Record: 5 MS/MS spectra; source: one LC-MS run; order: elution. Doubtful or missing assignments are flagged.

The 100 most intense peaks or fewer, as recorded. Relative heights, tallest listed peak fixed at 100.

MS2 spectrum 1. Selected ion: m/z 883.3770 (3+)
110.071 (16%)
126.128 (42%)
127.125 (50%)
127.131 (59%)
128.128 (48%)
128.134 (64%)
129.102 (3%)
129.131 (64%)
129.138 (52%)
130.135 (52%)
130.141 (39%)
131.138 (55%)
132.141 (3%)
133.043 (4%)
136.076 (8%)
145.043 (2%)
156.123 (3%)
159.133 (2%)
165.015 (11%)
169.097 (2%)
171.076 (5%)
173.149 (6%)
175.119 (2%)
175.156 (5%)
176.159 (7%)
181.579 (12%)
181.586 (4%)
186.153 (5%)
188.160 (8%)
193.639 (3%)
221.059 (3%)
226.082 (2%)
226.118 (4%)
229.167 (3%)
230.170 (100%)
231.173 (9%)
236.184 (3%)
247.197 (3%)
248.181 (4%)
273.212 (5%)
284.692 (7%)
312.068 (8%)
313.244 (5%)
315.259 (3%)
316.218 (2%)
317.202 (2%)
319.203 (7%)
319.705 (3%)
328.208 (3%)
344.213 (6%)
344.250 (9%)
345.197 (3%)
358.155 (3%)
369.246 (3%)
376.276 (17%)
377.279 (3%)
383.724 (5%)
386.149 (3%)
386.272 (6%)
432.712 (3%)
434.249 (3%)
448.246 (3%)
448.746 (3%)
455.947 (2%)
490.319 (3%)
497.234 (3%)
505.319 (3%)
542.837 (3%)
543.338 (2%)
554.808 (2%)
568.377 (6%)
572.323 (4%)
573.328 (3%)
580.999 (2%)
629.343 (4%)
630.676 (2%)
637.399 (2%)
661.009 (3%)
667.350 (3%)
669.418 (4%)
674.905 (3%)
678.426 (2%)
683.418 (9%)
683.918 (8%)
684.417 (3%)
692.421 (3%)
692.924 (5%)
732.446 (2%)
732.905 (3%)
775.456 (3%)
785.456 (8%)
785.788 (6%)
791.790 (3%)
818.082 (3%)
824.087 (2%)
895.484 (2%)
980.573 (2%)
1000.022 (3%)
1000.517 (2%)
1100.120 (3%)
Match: not identified

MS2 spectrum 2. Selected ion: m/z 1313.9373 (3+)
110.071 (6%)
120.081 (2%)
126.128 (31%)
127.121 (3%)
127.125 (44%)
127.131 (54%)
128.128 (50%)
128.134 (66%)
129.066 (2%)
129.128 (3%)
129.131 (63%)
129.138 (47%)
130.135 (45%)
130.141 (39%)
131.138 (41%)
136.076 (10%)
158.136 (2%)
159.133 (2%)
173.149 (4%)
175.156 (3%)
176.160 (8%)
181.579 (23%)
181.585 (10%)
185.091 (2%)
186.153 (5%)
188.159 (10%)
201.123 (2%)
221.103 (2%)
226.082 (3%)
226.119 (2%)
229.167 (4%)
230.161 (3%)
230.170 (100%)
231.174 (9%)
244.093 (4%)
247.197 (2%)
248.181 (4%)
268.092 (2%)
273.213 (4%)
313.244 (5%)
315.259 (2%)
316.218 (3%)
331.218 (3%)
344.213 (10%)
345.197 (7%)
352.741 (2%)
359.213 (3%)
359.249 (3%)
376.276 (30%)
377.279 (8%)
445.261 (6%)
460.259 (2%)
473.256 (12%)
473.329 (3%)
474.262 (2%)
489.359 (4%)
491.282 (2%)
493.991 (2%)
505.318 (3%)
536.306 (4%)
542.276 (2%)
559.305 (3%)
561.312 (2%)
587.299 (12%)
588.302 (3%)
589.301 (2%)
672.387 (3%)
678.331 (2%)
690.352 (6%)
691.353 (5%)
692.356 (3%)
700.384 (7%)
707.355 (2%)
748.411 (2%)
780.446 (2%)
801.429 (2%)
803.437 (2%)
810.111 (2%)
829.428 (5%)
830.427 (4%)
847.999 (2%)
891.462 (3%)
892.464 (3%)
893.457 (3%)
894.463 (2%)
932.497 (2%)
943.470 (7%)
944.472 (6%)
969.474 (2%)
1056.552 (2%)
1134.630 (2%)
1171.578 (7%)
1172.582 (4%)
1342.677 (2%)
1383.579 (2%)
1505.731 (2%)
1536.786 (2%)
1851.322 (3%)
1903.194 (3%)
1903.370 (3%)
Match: [+229.1629]-NENIENIDVAY[+79.9663]MQDIYEM[+15.9949]ERSYQMEEK[+229.1629] picked at isotope +1 [very weak] or [+229.1629]-NENIENIDVAYM[+15.9949]QDIYEMERS[+79.9663]YQMEEK[+229.1629] picked at isotope +1 [very weak] or [+229.1629]-NENIENIDVAYM[+15.9949]QDIYEMERSY[+79.9663]QMEEK[+229.1629] picked at isotope +1 [very weak] or [+229.1629]-NENIENIDVAYM[+15.9949]QDIY[+79.9663]EMERSYQMEEK[+229.1629] picked at isotope +1 [very weak]
Matched peaks (first sequence): 230.170 (intact tag) | 128.134 (reporter ion) | 129.131 (reporter ion) | 127.131 (reporter ion) | 128.128 (reporter ion) | 129.138 (reporter ion) | 130.135 (reporter ion) | 127.125 (reporter ion) | 131.138 (reporter ion) | 130.141 (reporter ion) | 126.128 (reporter ion) | 376.276 (y1) | 587.299 (b3) | 473.256 (b2) | 136.076 (imm. Y) | 344.213 (b1) | 231.174 (intact tag isotope) | 377.279 (y1 isotope) | 1171.578 (b8) | 943.470 (b6) | 700.384 (b4) | 944.472 (b6 isotope) | 445.261 (a2) | 829.428 (b5) | 830.427 (b5 isotope) | 1172.582 (b8 isotope) | 316.218 (a1) | 129.128 (reporter ion) | 588.302 (b3 isotope) | 893.457 (y5) | 672.387 (a4) | 559.305 (a3) | 127.121 (reporter ion) | 505.318 (y2) | 359.249 (y1-NH3) | 1056.552 (b7) | 801.429 (a5) | 589.301 (b3 2nd isotope) | 474.262 (b2 isotope) | 894.463 (y5 isotope)

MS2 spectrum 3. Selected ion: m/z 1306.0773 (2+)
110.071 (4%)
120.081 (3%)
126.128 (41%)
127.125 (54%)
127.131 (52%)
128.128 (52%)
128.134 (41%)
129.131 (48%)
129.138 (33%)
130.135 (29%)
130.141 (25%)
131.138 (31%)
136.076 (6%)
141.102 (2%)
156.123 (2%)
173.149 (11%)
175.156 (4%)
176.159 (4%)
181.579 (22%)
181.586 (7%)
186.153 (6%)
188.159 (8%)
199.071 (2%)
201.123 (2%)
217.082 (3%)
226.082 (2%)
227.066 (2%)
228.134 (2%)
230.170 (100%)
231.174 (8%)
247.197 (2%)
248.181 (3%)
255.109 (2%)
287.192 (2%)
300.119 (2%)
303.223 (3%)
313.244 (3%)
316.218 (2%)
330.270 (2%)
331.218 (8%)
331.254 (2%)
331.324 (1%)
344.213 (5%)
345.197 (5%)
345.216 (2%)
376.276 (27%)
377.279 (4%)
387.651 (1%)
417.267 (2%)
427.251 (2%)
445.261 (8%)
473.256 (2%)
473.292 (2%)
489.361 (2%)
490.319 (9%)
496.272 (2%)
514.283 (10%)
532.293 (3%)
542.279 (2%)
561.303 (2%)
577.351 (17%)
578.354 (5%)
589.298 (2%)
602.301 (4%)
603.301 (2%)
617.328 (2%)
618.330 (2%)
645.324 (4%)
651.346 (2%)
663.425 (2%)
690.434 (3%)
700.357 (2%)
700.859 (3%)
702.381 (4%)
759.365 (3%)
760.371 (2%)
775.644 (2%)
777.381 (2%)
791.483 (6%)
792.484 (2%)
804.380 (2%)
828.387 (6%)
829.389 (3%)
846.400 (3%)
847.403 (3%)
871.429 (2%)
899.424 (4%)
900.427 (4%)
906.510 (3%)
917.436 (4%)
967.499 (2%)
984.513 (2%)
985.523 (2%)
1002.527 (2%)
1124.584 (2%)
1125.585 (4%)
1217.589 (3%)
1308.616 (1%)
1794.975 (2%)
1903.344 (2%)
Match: [+229.1629]-TNSMNS[+79.9663]AIY[+79.9663]DSMDTISNK[+229.1629] picked at isotope +1 [weak] or [+229.1629]-TNSMNS[+79.9663]AIYDS[+79.9663]MDTISNK[+229.1629] picked at isotope +1 [very weak]
Matched peaks (first sequence): 230.170 (intact tag) | 127.125 (reporter ion) | 127.131 (reporter ion) | 128.128 (reporter ion) | 129.131 (reporter ion) | 126.128 (reporter ion) | 128.134 (reporter ion) | 129.138 (reporter ion) | 131.138 (reporter ion) | 130.135 (reporter ion) | 376.276 (y1) | 130.141 (reporter ion) | 577.351 (y3) | 514.283 (b3-H2O) | 490.319 (y2) | 331.218 (b1) | 445.261 (b2) | 231.174 (intact tag isotope) | 791.483 (y5) | 136.076 (imm. Y) | 578.354 (y3 isotope) | 1125.585 (y8 isotope) | 377.279 (y1 isotope) | 917.436 (b7-H3PO4) | 645.324 (b4-H2O) | 303.223 (a1) | 906.510 (y6) | 532.293 (b3) | 846.400 (b6-H3PO4) | 759.365 (b5-H2O) | 690.434 (y4) | 847.403 (b6-H3PO4 isotope) | 417.267 (a2) | 777.381 (b5) | 792.484 (y5 isotope) | 427.251 (b2-H2O) | 1124.584 (y8) | 473.292 (y2-NH3) | 760.371 (b5-H2O isotope)

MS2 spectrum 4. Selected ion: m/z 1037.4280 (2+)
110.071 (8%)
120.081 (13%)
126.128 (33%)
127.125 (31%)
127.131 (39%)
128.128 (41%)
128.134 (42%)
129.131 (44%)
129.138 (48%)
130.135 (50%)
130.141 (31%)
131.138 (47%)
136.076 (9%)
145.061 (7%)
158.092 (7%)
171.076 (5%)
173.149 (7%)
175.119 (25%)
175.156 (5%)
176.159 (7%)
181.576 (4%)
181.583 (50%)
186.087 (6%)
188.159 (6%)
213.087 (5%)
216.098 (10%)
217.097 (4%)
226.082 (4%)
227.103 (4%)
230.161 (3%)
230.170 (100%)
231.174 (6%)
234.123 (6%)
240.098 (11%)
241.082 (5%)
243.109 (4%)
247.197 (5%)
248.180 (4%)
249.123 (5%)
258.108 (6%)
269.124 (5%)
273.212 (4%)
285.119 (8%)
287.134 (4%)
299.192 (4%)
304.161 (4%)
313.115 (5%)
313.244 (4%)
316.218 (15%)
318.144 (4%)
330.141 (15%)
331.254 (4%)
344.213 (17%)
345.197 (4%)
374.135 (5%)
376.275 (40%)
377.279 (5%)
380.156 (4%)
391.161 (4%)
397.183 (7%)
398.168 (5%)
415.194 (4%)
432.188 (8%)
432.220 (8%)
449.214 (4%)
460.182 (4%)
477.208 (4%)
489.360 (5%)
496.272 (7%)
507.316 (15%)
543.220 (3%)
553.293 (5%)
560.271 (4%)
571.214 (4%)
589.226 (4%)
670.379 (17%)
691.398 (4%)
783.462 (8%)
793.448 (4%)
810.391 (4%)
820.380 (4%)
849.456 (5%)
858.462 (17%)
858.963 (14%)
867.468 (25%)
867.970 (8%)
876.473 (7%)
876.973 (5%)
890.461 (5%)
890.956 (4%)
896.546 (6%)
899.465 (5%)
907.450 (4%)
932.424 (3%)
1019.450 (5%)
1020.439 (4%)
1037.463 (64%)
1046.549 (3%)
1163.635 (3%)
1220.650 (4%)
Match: [+229.1629]-NM[+15.9949]S[+79.9663]GS[+79.9663]S[+79.9663]ELLYMK[+229.1629] [very strong]
Elemental formula: C73[13C]8H137N16[15N]2O34P3S2
Monoisotopic mass: 2072.8408 Da
Matched peaks: 230.170 (intact tag) | 130.135 (reporter ion) | 129.138 (reporter ion) | 131.138 (reporter ion) | 129.131 (reporter ion) | 128.134 (reporter ion) | 128.128 (reporter ion) | 376.275 (y1) | 127.131 (reporter ion) | 126.128 (reporter ion) | 127.125 (reporter ion) | 130.141 (reporter ion) | 344.213 (b1) | 670.379 (y3) | 316.218 (a1) | 507.316 (y2) | 136.076 (imm. Y) | 783.462 (y4) | 231.174 (intact tag isotope) | 896.546 (y5) | 377.279 (y1 isotope) | 560.271 (b3-H3PO4)

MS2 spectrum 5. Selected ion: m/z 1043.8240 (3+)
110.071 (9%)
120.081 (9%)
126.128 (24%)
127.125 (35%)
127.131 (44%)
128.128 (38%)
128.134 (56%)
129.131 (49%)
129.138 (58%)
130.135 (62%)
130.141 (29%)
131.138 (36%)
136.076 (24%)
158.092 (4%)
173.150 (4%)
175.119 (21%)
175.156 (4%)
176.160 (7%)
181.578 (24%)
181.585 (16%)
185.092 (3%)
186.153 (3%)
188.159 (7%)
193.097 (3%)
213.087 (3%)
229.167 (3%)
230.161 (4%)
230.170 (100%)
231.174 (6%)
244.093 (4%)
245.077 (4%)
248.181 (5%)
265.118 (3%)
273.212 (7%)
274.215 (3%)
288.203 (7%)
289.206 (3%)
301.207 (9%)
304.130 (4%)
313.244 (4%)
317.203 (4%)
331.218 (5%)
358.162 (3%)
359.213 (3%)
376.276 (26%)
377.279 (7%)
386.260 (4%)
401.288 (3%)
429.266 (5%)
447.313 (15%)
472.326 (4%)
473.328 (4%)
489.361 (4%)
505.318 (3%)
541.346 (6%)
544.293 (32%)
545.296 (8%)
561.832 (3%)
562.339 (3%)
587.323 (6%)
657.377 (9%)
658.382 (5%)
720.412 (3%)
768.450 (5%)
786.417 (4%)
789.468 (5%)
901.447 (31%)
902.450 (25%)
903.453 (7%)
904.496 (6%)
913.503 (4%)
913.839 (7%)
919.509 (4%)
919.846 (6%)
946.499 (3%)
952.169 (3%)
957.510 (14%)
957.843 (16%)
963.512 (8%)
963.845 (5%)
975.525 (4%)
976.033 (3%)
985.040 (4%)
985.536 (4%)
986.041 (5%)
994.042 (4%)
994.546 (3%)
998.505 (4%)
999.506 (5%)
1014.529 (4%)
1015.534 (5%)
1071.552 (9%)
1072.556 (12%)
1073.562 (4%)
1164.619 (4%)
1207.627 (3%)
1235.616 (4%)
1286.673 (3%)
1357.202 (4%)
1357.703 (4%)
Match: [+229.1629]-AQDIEDIGYTIM[+15.9949]SELNS[+79.9663]QRS[+79.9663]AILR picked at isotope +1 [weak] or [+229.1629]-AQDIEDIGYTIM[+15.9949]S[+79.9663]ELNSQRS[+79.9663]AILR picked at isotope +1 [very weak] or [+229.1629]-AQDIEDIGYT[+79.9663]IM[+15.9949]SELNSQRS[+79.9663]AILR picked at isotope +1 [very weak]
Matched peaks (first sequence): 230.170 (intact tag) | 130.135 (reporter ion) | 129.138 (reporter ion) | 128.134 (reporter ion) | 129.131 (reporter ion) | 127.131 (reporter ion) | 128.128 (reporter ion) | 131.138 (reporter ion) | 127.125 (reporter ion) | 544.293 (b3) | 901.447 (b6) | 130.141 (reporter ion) | 902.450 (b6 isotope) | 126.128 (reporter ion) | 136.076 (imm. Y) | 175.119 (y1) | 1072.556 (b8 isotope) | 657.377 (b4) | 301.207 (b1) | 1071.552 (b8) | 545.296 (b3 isotope) | 288.203 (y2) | 903.453 (b6 2nd isotope) | 273.212 (a1) | 541.346 (y5-H3PO4) | 231.174 (intact tag isotope) | 1015.534 (b7 isotope) | 658.382 (b4 isotope) | 429.266 (b2) | 1014.529 (b7) | 158.092 (y1-NH3) | 472.326 (y4) | 786.417 (b5) | 1073.562 (b8 2nd isotope) | 401.288 (y3) | 289.206 (y2 isotope) | 274.215 (a1 isotope) | 358.162 (int(DIE))

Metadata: Material from Plasmodium falciparum 3D7 was analysed. Conditions of this sample: strain: 3D7 DiCre PP7-HA:loxP; material: schizonts (saponin-lysed parasite pellet); medium: RPMI 1640 with Albumax II in human erythrocytes; extract: SMOAC phosphopeptide enrichment, basic reversed-phase fractionation; tmt channels: vehicle (DMSO) vs rapamycin-induced PP7 disruption, 5 each; fraction: fraction 4. Cleavage enzyme: trypsin. Spectra were recorded on Orbitrap Eclipse using HCD fragmentation.